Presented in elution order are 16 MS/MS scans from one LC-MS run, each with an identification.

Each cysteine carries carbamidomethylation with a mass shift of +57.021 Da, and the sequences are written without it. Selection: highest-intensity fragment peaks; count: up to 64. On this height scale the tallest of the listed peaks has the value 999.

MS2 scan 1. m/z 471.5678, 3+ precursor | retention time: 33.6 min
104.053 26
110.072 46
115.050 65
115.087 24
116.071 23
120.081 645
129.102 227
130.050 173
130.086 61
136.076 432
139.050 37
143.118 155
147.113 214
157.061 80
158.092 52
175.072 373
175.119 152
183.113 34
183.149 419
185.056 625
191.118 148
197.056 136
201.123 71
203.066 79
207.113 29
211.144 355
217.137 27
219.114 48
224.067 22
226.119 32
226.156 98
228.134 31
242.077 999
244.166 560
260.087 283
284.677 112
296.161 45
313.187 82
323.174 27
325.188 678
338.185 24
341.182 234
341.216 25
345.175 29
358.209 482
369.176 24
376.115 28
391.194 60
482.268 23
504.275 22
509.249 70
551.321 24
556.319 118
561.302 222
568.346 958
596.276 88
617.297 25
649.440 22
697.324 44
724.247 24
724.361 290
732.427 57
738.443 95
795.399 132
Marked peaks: 175.12 y1 +R | 338.19 y2 +Y | 509.25 y4 +GN | 596.28 y5 +S | 697.32 y6 +T | 617.30 b5 | 158.09 y1-NH3 | 104.05 M immonium | 136.08 Y immonium
Assignment: KIMEDVTSGNYR, 90%
Modifications: none
Bonds covered: 6 of 11
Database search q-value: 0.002
Probably mixed in: FAYGISER, charge 2, m/z 471.74; its peaks: 219.11 b2 | 391.19 y3 | 504.28 y4 | 561.30 y5 | 724.36 y6 | 795.40 y7

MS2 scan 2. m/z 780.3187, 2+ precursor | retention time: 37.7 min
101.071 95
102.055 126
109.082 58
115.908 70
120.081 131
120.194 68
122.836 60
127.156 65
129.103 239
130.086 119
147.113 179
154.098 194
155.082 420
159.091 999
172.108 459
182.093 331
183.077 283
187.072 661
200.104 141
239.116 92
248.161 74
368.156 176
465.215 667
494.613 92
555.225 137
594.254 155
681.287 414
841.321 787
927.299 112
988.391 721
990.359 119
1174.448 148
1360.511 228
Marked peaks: 147.11 y1 +K | 248.16 y2 +T | 465.22 y4 +CG | 594.25 y5 +E | 681.29 y6 +S | 841.32 y7 +C | 988.39 y8 +F | 1174.45 y9 +W | 1360.51 y11 +GE | 200.10 b2 +QA | 129.10 y1-H2O | 130.09 y1-NH3 | 182.09 b2-H2O | 183.08 b2-NH3 | 239.12 b3-H2O | 368.16 b4-H2O | 555.23 b5-NH3 | 101.07 a1 | 172.11 a2 | 187.07 int(GE) | 102.06 E immonium | 120.08 F immonium | 159.09 W immonium
Assignment: QAGEWFCSECGTK, 99%
Modifications: only the fixed ones
Bonds covered: 9 of 12
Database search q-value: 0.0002

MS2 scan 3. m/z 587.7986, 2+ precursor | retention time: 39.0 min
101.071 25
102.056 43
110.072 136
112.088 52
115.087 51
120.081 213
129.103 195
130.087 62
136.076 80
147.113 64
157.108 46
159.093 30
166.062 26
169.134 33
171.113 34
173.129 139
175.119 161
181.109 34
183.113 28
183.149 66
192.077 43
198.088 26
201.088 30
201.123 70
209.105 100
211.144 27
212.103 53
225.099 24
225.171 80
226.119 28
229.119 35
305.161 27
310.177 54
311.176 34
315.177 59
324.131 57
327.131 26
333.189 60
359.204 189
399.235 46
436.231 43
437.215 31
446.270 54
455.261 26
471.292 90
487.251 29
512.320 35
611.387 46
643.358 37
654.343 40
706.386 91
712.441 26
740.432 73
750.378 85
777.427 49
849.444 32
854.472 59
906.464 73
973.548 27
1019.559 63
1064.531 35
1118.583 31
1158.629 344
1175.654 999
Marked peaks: 147.11 y1 +K | 310.18 y2 +Y | 209.11 b2 +AH | 324.13 b3 +D | 437.22 b4 +I | 129.10 y1-H2O | 130.09 y1-NH3 | 181.11 a2 | 102.06 E immonium | 110.07 H immonium | 136.08 Y immonium | 159.09 W immonium
Assignment: AHDIIWEYK, 90%
Modifications: none
Bonds covered: 5 of 8
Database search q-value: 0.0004
Probably mixed in: RIELVENFR, charge 2, m/z 588.33; its peaks: 175.12 y1 | 399.24 b3 | 436.23 y3 | 512.32 b4 | 611.39 b5 | 740.43 b6 | 777.43 y6 | 854.47 b7 | 906.46 y7 | 1019.56 y8

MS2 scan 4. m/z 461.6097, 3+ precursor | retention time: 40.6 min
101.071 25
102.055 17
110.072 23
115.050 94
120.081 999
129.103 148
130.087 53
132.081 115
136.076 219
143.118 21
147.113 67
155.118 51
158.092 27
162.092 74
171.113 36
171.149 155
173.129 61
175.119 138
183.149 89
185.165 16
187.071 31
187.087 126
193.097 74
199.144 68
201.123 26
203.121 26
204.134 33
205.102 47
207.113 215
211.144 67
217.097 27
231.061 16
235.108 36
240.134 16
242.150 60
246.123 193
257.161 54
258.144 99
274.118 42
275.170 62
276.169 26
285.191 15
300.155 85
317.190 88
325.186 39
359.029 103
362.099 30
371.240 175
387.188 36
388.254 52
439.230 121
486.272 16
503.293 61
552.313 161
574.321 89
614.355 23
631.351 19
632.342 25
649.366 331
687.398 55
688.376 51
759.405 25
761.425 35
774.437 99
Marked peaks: 175.12 y1 +R | 317.19 y3 +AA | 503.29 y5 +SV | 574.32 y6 +A | 631.35 y7 +G | 688.38 y8 +G | 759.41 y9 +A | 199.14 b2 +VV | 158.09 y1-NH3 | 486.27 y5-NH3 | 171.15 a2
Assignment: VVIVGGVAGGASVAAR, 90%
Modifications: none
Bonds covered: 8 of 15
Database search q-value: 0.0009

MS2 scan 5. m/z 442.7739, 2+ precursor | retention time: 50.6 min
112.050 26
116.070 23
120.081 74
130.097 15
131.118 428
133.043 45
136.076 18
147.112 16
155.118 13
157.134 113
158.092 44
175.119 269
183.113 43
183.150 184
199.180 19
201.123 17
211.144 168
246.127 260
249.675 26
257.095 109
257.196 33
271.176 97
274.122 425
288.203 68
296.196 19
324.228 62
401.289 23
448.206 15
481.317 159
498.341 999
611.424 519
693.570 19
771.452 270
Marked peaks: 175.12 y1 +R | 288.20 y2 +L | 401.29 y3 +I | 498.34 y4 +P | 249.68 y4++ | 611.42 y5 +I | 771.45 y6 +C | 274.12 b2 +LC | 158.09 y1-NH3 | 271.18 y2-NH3 | 481.32 y4-NH3 | 246.13 a2 | 183.15 int(IP-CO) | 211.14 int(IP) | 324.23 int(IPI) | 133.04 C(cam) immonium
Assignment: LCIPILR, 99%
Modifications: only the fixed ones
Bonds covered: 6 of 6
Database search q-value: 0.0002

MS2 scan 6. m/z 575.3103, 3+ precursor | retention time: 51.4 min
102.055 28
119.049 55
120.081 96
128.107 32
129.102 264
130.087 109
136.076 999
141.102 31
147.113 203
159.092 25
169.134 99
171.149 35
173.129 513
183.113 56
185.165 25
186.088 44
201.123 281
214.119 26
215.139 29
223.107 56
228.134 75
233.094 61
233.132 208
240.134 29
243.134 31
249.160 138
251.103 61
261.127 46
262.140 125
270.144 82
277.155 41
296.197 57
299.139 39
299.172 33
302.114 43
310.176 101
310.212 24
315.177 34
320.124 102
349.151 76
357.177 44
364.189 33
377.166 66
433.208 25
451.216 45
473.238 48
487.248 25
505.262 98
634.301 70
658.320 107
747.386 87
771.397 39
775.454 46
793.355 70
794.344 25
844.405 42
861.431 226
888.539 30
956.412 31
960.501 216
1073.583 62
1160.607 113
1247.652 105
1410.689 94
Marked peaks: 147.11 y1 +K | 262.14 y2 +D | 377.17 y3 +D | 505.26 y4 +K | 634.30 y5 +E | 747.39 y6 +L | 861.43 y7 +N | 960.50 y8 +V | 1073.58 y9 +L | 1160.61 y10 +S | 1247.65 y11 +S | 201.12 b2 +IS | 129.10 y1-H2O | 130.09 y1-NH3 | 487.25 y4-H2O | 844.41 y7-NH3 | 183.11 b2-H2O | 296.20 b3-H2O | 173.13 a2 | 214.12 int(VN) | 215.14 int(LE-CO) | 223.11 int(YS-CO) | 228.13 int(NL) | 233.09 int(YS-H2O) | 243.13 int(LE) | 249.16 int(IY-CO) | 251.10 int(YS) | 277.16 int(IY) | 357.18 int(NLE) | 364.19 int(SIY) | 451.22 int(SIYS) | 102.06 E immonium | 136.08 Y immonium
Assignment: ISIYSSLVNLEKDDK, 99%
Modifications: none
Bonds covered: 12 of 14
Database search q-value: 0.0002

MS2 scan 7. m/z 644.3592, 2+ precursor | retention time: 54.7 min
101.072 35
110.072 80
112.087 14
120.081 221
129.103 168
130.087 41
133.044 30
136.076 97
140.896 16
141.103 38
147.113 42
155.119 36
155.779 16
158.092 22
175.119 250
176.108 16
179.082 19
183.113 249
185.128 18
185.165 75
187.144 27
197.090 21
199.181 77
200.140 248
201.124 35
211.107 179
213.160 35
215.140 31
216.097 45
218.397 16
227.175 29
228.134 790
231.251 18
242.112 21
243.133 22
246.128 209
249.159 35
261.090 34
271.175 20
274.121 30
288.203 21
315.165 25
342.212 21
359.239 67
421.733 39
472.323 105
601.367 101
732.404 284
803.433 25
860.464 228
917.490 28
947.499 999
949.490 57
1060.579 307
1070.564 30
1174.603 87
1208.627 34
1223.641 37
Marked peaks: 175.12 y1 +R | 288.20 y2 +L | 359.24 y3 +A | 472.32 y4 +L | 601.37 y5 +E | 732.40 y6 +M | 860.46 y7 +Q | 947.50 y8 +S | 1060.58 y9 +I | 228.13 b2 +LN | 158.09 y1-NH3 | 271.18 y2-NH3 | 342.21 y3-NH3 | 421.73 y7-H2O++ | 211.11 b2-NH3 | 200.14 a2 | 183.11 int(IS-H2O) | 185.13 int(LA) | 201.12 int(IS) | 215.14 int(EL-CO) | 216.10 int(SQ) | 243.13 int(EL) | 261.09 int(ME) | 315.17 int(NIS) | 101.07 Q immonium | 112.09 R-NH3 immonium
Assignment: LNISQMELALR, 99%
Modifications: none
Bonds covered: 9 of 10
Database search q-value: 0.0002

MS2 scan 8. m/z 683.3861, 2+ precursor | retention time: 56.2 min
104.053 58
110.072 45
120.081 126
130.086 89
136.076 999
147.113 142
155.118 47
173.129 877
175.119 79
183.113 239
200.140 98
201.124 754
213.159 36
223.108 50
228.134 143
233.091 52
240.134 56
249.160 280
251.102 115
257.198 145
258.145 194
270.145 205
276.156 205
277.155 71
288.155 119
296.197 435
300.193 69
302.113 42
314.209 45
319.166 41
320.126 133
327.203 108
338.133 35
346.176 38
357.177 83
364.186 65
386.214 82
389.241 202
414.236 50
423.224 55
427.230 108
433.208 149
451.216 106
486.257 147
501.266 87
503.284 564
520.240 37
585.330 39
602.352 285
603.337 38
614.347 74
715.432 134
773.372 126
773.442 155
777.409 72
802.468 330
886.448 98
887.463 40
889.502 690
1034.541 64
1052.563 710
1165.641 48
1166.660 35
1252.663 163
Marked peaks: 147.11 y1 +K | 276.16 y2 +E | 389.24 y3 +L | 503.28 y4 +N | 602.35 y5 +V | 715.43 y6 +L | 802.47 y7 +S | 889.50 y8 +S | 1052.56 y9 +Y | 1165.64 y10 +I | 201.12 b2 +IS | 314.21 b3 +I | 130.09 y1-NH3 | 258.15 y2-H2O | 486.26 y4-NH3 | 585.33 y5-NH3 | 183.11 b2-H2O | 296.20 b3-H2O | 173.13 a2 | 200.14 int(NL-CO) | 213.16 int(LV) | 223.11 int(YS-CO) | 228.13 int(NL) | 233.09 int(YS-H2O) | 249.16 int(IY-CO) | 251.10 int(YS) | 270.15 int(SSL-H2O) | 277.16 int(IY) | 288.16 int(SSL) | 300.19 int(SLV) | 320.13 int(YSS-H2O) | 327.20 int(LVN) | 338.13 int(YSS) | 346.18 int(SIY-H2O) | 357.18 int(NLE) | 364.19 int(SIY) | 414.24 int(SLVN) | 451.22 int(SIYS) | 136.08 Y immonium
Assignment: ISIYSSLVNLEK, 99%
Modifications: none
Bonds covered: 10 of 11
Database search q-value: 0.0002

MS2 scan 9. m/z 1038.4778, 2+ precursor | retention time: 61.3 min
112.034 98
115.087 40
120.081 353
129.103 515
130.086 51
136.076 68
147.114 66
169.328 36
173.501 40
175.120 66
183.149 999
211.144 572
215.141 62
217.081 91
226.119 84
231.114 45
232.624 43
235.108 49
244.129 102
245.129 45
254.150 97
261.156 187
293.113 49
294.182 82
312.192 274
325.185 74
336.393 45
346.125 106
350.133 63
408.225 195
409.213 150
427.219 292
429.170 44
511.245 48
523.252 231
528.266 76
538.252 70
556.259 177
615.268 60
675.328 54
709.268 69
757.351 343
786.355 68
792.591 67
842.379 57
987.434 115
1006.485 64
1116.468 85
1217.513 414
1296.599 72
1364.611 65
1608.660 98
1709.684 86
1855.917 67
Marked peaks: 147.11 y1 +K | 261.16 y2 +N | 408.23 y3 +F | 523.25 y4 +D | 757.35 y6 +SF | 987.43 y8 +TE | 1116.47 y9 +E | 1217.51 y10 +T | 1364.61 y11 +F | 1608.66 y13 +DE | 1709.68 y14 +T | 254.15 b3 +GVP | 130.09 y1-NH3 | 244.13 y2-NH3 | 129.10 a2 | 183.15 int(PL-CO) | 211.14 int(PL) | 215.14 int(LT) | 217.08 int(TD) | 235.11 int(SF) | 294.18 int(PLT-H2O) | 312.19 int(PLT) | 346.13 int(TDE) | 350.13 int(SFD) | 427.22 int(PLTD) | 556.26 int(PLTDE) | 120.08 F immonium
Assignment: GVPLTDEFTETESFDFNK, 99%
Modifications: none
Bonds covered: 12 of 17
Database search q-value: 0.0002

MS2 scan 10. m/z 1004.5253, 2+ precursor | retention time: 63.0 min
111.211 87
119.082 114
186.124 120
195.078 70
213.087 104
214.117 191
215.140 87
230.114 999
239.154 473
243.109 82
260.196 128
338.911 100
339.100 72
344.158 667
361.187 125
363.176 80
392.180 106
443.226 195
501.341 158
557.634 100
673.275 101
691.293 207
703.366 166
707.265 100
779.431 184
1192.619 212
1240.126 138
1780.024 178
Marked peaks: 260.20 y2 +IK | 501.34 y4 +IQ | 779.43 y6 +YD | 230.11 b2 +TQ | 344.16 b3 +N | 443.23 b4 +V | 213.09 b2-NH3 | 186.12 int(NV-CO) | 214.12 int(NV) | 243.11 int(QN) | 361.19 int(NVF) | 392.18 int(IYD) | 691.29 int(PDSIYD)
Assignment: TQNVFINPDSIYDIQIK, 90%
Modifications: none
Bonds covered: 6 of 16
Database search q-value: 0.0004

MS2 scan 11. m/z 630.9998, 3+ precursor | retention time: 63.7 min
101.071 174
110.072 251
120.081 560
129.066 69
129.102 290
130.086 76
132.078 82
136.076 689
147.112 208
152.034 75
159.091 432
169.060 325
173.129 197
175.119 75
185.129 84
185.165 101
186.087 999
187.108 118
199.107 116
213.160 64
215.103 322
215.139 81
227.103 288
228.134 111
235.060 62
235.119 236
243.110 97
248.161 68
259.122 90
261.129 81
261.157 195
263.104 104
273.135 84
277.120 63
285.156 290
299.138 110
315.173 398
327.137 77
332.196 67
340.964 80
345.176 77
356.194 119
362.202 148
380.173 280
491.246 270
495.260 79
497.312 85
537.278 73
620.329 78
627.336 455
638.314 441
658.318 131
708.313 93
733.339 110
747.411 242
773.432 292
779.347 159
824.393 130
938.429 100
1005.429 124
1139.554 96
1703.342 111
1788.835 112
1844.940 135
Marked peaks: 147.11 y1 +K | 248.16 y2 +T | 362.20 y3 +N | 491.25 y4 +E | 638.31 y5 +F | 824.39 y6 +W | 938.43 y7 +N | 186.09 b2 +GQ | 285.16 b3 +V | 129.10 y1-H2O | 130.09 y1-NH3 | 345.18 y3-NH3 | 169.06 b2-NH3 | 495.26 b5-NH3 | 356.19 int(LNQ) | 101.07 Q immonium | 120.08 F immonium | 159.09 W immonium
Assignment: GQVLNQLSLNWFENTK, 90%
Modifications: none
Bonds covered: 9 of 15
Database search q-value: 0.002

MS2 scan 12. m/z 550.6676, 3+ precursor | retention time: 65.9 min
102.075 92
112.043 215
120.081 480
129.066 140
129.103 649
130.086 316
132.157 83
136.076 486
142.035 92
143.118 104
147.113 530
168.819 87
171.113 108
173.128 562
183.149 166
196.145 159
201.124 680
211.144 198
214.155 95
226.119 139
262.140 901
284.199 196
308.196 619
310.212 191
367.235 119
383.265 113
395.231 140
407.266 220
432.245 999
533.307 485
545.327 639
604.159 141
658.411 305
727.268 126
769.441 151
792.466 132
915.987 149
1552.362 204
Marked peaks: 147.11 y1 +K | 262.14 y2 +D | 432.25 y4 +GI | 545.33 y5 +L | 658.41 y6 +I | 201.12 b2 +IS | 395.23 b4 +PP | 129.10 y1-H2O | 130.09 y1-NH3 | 769.44 y7-NH3 | 173.13 a2 | 367.24 a4 | 143.12 int(LG-CO) | 171.11 int(LG) | 183.15 int(PL-CO) | 211.14 int(PL) | 284.20 int(ILG) | 308.20 int(PPL) | 310.21 int(PLV) | 407.27 int(PPLV)
Assignment: ISPPLVGSIQILGIDK, 90%
Modifications: none
Bonds covered: 7 of 15
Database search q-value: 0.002

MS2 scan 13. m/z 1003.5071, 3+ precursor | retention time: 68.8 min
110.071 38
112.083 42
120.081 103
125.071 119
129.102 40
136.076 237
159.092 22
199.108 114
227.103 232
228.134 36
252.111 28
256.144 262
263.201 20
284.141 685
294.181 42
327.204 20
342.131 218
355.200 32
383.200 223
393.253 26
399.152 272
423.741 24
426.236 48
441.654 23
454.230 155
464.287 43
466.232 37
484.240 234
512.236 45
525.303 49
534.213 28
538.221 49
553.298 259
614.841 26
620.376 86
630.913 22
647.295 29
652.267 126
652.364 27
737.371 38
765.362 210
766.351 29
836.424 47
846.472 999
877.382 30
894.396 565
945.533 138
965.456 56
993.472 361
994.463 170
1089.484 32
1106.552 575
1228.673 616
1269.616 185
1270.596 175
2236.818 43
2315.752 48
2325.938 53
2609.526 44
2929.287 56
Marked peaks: 294.18 y2 +FK | 393.25 y3 +V | 464.29 y4 +A | 620.38 y6 +GV | 846.47 y8 +PE | 423.74 y8++ | 945.53 y9 +V | 1228.67 y11 +PW | 614.84 y11++ | 538.22 b5 | 652.27 b6 +N | 765.36 b7 +L | 894.40 b8 +E | 993.47 b9 +V | 1106.55 b10 +I | 1269.62 b11 +Y | 129.10 y1-H2O | 125.07 b2-H2O | 877.38 b8-NH3 | 199.11 int(PE-CO) | 227.10 int(PE) | 228.13 int(NL) | 252.11 int(HN) | 256.14 int(PW-CO) | 284.14 int(PW) | 327.20 int(GVAV) | 342.13 int(PED) | 399.15 int(PEDG) | 454.23 int(PEGVA) | 512.24 int(PEDGI) | 553.30 int(PEGVAV) | 110.07 H immonium | 120.08 F immonium | 136.08 Y immonium | 159.09 W immonium
Assignment: AAEEHNLEVIYPEDGIPWVPEGVAVFK, 99%
Modifications: none
Bonds covered: 14 of 26
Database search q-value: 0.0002

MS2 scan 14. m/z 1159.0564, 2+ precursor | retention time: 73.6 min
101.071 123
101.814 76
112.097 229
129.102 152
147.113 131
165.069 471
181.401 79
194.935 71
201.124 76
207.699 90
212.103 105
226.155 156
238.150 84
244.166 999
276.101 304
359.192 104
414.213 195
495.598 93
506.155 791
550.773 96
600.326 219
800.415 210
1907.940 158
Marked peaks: 147.11 y1 +K | 244.17 y2 +P | 359.19 y3 +D | 800.42 y8 | 276.10 b2 +M(+15.99)Q | 506.16 b4 +DD | 129.10 y1-H2O | 226.16 y2-H2O | 212.10 b2-CH4SO | 414.21 int(NWL) | 101.07 Q immonium
Assignment: M(+15.99)QDDITDGVNWLIAEGIADPK, 90%
Modifications: oxidation on M1
Bonds covered: 6 of 20
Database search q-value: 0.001

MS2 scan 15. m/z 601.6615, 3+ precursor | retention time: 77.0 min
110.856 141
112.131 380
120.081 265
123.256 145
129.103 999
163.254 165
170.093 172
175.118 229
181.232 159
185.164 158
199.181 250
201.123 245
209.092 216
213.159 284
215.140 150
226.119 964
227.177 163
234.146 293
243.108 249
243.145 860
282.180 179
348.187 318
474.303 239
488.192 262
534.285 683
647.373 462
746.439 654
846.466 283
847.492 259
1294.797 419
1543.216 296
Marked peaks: 234.15 y2 +KS | 348.19 y3 +N | 534.29 y5 +SV | 647.37 y6 +L | 746.44 y7 +V | 488.19 b4
Assignment: NMQNLLETIVLSVNKS, 90%
Modifications: none
Bonds covered: 6 of 15
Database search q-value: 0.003

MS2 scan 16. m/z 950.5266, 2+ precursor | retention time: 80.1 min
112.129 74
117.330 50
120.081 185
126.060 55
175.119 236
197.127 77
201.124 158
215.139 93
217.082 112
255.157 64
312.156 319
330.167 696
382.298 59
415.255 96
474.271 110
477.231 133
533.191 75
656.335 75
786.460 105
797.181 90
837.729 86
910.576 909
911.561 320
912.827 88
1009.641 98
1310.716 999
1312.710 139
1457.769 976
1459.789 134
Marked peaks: 175.12 y1 +R | 474.27 y4 +GLE | 910.58 y8 | 1009.64 y9 +V | 1310.72 y12 +GDE | 215.14 b2 +IT | 330.17 b3 +D | 197.13 b2-H2O | 312.16 b3-H2O | 217.08 int(TD) | 477.23 int(TDIF) | 120.08 F immonium
Assignment: ITDIFGDEVPILIGLER, 90%
Modifications: none
Bonds covered: 7 of 16
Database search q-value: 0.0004

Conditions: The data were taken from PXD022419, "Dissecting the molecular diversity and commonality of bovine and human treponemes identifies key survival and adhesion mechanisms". The proteins had been digested by trypsin. The data come from Q Exactive.